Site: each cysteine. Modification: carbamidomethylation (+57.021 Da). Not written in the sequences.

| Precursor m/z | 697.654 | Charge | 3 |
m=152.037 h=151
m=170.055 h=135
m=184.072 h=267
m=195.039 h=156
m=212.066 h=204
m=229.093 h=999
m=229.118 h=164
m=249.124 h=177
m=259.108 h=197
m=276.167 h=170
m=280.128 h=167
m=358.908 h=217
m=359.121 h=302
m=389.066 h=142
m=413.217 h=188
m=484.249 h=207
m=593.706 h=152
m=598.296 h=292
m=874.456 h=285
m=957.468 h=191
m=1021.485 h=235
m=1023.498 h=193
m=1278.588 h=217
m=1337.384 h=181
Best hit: NNIGADDIEQM[Oxidation]YLNAHEK
Confidence: highly likely, 90%
Lower-ranked matches: none in contention
Modified residues: oxidation on M11; Chemical formula: C87H135N25O33S; Monoisotopic mass: 2089.9375 Da; Share of listed intensity explained: 55%; Neutral mass: 2089.940 Da
What each peak is:
mz,ion
229.093,b2
359.121,internal GADD
598.296,y5
874.456,y7
1021.485,y8
1278.588,y10
484.249,y4
212.066,b2-NH3
413.217,y3
229.118,internal DI

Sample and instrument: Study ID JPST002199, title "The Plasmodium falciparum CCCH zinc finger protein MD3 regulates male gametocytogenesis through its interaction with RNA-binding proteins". BioID proximity labelling in gametocytes, streptavidin enrichment of biotinylated proteins, then LC-MS/MS proteomics. Sample conditions: organism: Plasmodium falciparum. The protein sample was treated with trypsin for digestion. Note that fragmentation was by HCD.